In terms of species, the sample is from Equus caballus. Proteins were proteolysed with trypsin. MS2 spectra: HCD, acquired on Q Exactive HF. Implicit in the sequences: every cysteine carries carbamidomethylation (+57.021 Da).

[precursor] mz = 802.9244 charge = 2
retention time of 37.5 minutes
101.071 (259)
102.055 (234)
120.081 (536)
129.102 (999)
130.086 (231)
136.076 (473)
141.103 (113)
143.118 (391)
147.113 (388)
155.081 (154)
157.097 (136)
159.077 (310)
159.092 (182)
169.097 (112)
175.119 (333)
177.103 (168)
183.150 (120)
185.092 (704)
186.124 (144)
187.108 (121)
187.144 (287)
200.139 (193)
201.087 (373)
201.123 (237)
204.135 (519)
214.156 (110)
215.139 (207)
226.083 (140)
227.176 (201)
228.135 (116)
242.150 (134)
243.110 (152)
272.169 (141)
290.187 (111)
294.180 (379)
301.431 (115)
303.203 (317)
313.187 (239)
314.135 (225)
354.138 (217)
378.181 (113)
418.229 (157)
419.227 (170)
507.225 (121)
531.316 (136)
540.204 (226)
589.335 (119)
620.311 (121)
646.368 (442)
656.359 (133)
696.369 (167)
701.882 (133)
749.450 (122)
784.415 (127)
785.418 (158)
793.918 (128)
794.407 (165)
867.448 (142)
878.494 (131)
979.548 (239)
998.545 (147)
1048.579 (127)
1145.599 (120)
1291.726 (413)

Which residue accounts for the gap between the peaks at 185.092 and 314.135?
The gap amounts to 129.043; the matching residue is glutamate (E) at residue mass 129.043.

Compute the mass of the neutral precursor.
The value is 1603.834 Da, the product of (m/z − 1.00728) and 2.

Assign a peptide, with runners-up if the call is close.
(ac)-AAEPSKTEIQTLFK (prob. 0.90)

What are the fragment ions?
- 101.071: imm. Q
- 102.055: imm. E
- 120.081: imm. F
- 129.102: y1-18
- 130.086: y1-17
- 147.113: y1
- 157.097: a2
- 185.092: b2
- 294.180: y2
- 313.187: internal PSK
- 314.135: b3
- 589.335: y10-17^2
- 646.368: y11^2
- 656.359: internal PSKTEI
- 701.882: y12-18^2
- 749.450: y6
- 793.918: prec-18^2
- 794.407: prec-17^2
- 878.494: y7
- 979.548: y8
- 1291.726: y11

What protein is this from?
ADP-ribosylation factor GTPase-activating protein 2 (ARFGAP2, A0A3Q2HR20), residues 2 to 15.